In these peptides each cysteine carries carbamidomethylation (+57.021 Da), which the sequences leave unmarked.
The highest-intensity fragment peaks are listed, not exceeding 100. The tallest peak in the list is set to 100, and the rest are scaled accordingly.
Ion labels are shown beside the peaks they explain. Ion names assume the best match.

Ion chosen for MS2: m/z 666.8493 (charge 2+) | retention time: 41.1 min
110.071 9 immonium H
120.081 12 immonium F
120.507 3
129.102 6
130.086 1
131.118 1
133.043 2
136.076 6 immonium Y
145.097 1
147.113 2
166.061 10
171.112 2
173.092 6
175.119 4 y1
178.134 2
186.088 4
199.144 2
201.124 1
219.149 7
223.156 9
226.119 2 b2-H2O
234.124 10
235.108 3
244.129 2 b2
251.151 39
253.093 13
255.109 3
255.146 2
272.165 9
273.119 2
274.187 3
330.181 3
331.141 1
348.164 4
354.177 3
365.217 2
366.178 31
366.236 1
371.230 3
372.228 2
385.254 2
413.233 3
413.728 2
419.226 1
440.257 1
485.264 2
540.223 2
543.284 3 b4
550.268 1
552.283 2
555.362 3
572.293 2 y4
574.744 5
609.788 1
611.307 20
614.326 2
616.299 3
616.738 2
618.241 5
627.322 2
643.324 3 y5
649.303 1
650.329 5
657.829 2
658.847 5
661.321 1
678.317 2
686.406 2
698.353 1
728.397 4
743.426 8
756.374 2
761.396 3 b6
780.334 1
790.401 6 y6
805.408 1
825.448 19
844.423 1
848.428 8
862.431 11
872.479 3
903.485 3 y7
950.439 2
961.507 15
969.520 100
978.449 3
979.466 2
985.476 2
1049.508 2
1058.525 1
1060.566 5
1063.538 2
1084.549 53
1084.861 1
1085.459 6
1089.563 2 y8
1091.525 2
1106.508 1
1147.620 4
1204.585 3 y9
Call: KDWLFAPHYR
Confidence in the match: strong, 90%
PTMs: none | Molecular formula: C65H89N17O14 | Matched intensity: 10% | Measured neutral mass: 1331.684 Da | Order not shown by the fragments: P7-Y9

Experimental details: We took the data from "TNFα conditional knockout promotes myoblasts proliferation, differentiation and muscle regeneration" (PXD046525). Sample source (organism): Mus musculus. Conditions of this sample: material: primary myoblasts; genotype: floxed control (Tnf flox); time: 2 days differentiation; extract: cytoplasmic protein fraction. The sample was digested using trypsin. Spectra were acquired by HCD fragmentation; the instrument was Orbitrap Exploris 480.